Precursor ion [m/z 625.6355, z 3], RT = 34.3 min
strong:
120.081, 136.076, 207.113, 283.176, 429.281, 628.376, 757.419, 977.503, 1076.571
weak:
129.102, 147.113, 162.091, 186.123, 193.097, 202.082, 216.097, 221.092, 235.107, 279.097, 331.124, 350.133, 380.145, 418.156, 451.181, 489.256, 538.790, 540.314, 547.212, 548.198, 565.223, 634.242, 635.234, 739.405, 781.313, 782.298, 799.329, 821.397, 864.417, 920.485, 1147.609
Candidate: FSNTDYAVGYMLRLGAP [90%]
Modified residues: none; Chemical formula: C85H127N21O25S; Calculated mass: 1873.9033 Da; Precursor error: -9.9 ppm; Explained intensity: 56%; Source protein: Chitinase-3-like protein 1 (CHI3L1, P36222); Position in protein: 234-250; Species: Homo sapiens; Observed mass: 1873.885 Da; Order taken from the database: N3-D5, M11-P17
Assigned peaks:
y7 757.419
y8 920.485
y9 977.503
y9 2+ 489.256
y10 1076.571
y10 2+ 538.790
y11 1147.609
y16 2+ 864.417
b2 235.107
b5 565.223
b5-H2O 547.212
b5-NH3 548.198
b7-H2O 781.313
a2 207.113
immonium F 120.081
immonium Y 136.076

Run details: Sampled organism(s): Homo sapiens. Fragmented by HCD.